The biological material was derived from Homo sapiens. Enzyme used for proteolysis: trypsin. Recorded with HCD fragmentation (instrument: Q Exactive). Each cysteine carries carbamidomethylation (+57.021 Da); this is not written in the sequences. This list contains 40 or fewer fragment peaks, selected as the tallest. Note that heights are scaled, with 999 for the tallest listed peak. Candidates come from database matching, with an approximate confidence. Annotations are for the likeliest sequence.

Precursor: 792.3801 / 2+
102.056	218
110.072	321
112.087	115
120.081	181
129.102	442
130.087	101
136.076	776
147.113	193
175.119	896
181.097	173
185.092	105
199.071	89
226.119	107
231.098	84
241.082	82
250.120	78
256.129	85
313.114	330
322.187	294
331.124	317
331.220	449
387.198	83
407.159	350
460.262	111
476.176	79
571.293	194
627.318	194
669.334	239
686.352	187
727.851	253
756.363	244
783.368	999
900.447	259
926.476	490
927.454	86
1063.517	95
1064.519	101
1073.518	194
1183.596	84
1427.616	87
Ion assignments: 783.368 = precursor-H2O(2+); 175.119 = y1; 136.076 = Y immonium; 926.476 = y8-NH3; 331.220 = y2; 313.114 = b3-H2O; 331.124 = b3; 727.851 = y12(2+); 756.363 = y6-NH3; 669.334 = y5-NH3; 102.056 = a1; 571.293 = y4-H2O; 627.318 = y10(2+); 1073.518 = y9-NH3; 686.352 = y5; 120.081 = F immonium; 112.087 = R-NH3 immonium; 460.262 = y3; 185.092 = int. SP; 199.071 = b2-H2O; 387.198 = y6(2+); 476.176 = b4-H2O
Ranking:
1. ESNYFGLSPEERR - high, 99%
Precursor mass error: +5.1 ppm | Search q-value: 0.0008 | From protein: OTU domain-containing protein 4 (OTUD4, Q01804) | Location: 436-448 | Taxon: Homo sapiens | Observed mass: 1582.746 Da | Residues whose order the peaks leave open: S2-N3, Y4-L7, P9-E10